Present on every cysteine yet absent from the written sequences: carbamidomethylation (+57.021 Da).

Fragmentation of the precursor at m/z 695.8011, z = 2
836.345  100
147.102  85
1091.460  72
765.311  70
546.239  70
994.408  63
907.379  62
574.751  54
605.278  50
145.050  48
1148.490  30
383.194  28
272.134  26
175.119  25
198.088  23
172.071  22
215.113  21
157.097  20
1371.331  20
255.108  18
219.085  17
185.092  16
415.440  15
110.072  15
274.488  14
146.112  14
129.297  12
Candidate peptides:
#1 GGGAGPSAACCNGVR | almost certain, 99%
Modifications: only the fixed ones
Elemental formula: C52H87N21O20S2
Error: -0.1 ppm
Order not fixed by the main ion series: C11-V14
Explained peaks:
ion	m/z
GV internal	157.097
b3	172.071
y1	175.119
PS internal	185.092
y10++	546.239
y11++	574.751
y5	605.278
y6	765.311
y7	836.345
y8	907.379
y9	994.408
y10	1091.460
y11	1148.490

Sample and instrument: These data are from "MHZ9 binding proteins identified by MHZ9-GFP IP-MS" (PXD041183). The biological material was derived from Oryza sativa. Sample conditions: material: etiolated seedlings; treatment: ethylene; dose: 10 μL/L; time: 8 h ethylene, 2-day-old seedlings; extract: GFP-Trap immunoprecipitation. The peptides result from digestion with trypsin. Measured on Q Exactive.